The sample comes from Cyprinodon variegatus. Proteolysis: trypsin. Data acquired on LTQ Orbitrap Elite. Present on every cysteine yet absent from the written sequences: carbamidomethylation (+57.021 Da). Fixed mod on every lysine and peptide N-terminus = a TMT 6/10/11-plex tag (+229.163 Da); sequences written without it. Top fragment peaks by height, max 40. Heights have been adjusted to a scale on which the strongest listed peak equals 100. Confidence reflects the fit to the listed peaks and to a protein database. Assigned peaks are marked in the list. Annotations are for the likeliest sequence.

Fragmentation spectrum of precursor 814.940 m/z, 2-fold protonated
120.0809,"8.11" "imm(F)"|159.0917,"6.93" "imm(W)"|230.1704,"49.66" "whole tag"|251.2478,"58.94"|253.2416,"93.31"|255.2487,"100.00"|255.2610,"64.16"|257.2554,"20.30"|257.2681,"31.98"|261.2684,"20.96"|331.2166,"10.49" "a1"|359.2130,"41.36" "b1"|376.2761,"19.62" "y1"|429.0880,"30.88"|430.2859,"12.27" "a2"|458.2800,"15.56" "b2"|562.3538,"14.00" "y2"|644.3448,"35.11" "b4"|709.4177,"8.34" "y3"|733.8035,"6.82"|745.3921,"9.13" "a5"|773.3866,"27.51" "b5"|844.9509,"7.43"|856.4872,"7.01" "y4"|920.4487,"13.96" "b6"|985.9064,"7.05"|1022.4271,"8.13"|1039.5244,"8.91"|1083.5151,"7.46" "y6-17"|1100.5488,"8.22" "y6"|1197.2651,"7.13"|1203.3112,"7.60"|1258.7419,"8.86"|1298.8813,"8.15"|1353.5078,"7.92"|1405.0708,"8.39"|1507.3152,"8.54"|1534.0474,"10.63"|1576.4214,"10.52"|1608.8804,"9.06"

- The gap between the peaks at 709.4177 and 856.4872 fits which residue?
  The difference is 147.0695, which corresponds to phenylalanine (F), residue mass 147.0684.

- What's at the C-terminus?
  K, that is, lysine.

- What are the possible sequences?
  #1 EVADEFFWK (prob. 0.99)